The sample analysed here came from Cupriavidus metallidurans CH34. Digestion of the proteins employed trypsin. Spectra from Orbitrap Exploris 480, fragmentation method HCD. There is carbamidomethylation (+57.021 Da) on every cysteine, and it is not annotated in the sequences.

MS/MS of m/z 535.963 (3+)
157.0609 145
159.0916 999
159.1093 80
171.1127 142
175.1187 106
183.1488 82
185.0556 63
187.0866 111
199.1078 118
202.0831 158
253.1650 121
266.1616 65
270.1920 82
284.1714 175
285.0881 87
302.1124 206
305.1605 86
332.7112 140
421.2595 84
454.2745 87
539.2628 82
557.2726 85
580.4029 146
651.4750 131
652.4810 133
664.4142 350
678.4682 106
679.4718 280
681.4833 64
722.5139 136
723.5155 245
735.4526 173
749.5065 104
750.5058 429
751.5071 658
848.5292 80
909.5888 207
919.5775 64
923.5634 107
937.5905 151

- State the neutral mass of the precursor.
  Mass (neutral) 1604.867 Da, computed as (m/z − 1.00728) × 3.

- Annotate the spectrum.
  284.1714 → y_2
454.2745 → y_4
664.4142 → y_6
332.7112 → y_6(2+)
735.4526 → y_7
848.5292 → y_8
919.5775 → y_9
202.0831 → b_2
266.1616 → y_2-18
185.0556 → b_2-17
421.2595 → internal LGIH
557.2726 → internal PTWTA
159.0916 → imm W

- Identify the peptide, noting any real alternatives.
  SNPTWTAIAPLGIHK (very strong)

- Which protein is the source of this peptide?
  Glycoside-hydrolase family GH114 TIM-barrel domain-containing protein (pelA, Q1LFQ4), residues 685 to 699.

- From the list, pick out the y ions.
  y2, y4, y6, y7, y8 and y9.

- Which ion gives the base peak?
  The m/z 159.0916 peak is imm W, meaning the immonium ion of tryptophan.

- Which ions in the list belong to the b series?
  b2.